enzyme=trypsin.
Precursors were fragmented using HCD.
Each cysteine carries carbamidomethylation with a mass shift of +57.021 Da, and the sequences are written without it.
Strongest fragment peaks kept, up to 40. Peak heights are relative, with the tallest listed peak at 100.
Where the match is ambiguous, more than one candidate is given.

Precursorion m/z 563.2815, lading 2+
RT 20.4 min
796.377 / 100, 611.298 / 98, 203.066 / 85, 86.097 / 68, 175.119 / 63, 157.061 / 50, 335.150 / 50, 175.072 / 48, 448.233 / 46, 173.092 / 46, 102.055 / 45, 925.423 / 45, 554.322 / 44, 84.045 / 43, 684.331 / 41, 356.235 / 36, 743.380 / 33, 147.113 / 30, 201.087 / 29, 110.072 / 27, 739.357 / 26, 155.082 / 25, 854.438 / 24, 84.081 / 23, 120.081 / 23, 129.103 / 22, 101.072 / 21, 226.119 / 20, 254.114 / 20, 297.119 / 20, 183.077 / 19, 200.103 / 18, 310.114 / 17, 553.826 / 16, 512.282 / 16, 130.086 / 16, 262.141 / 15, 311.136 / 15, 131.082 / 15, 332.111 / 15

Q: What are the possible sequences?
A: EAAGLGDHIDK
Certainty: very high
Alternatives: none

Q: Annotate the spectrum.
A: 84.045 is E-H2O immonium | 84.081 is K-NH3 immonium | 86.097 is L/I immonium | 102.055 is a1 | 110.072 is H immonium | 129.103 is y1-H2O | 130.086 is y1-NH3 | 147.113 is y1 | 173.092 is a2 | 183.077 is b2-H2O | 200.103 is int(AAG) | 201.087 is b2 | 254.114 is b3-H2O | 262.141 is y2 | 310.114 is int(GDH) | 311.136 is b4-H2O | 512.282 is y4 | 684.331 is y6 | 854.438 is y8

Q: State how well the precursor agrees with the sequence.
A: With a calculated m/z of 563.2804, the error comes to +2.0 ppm.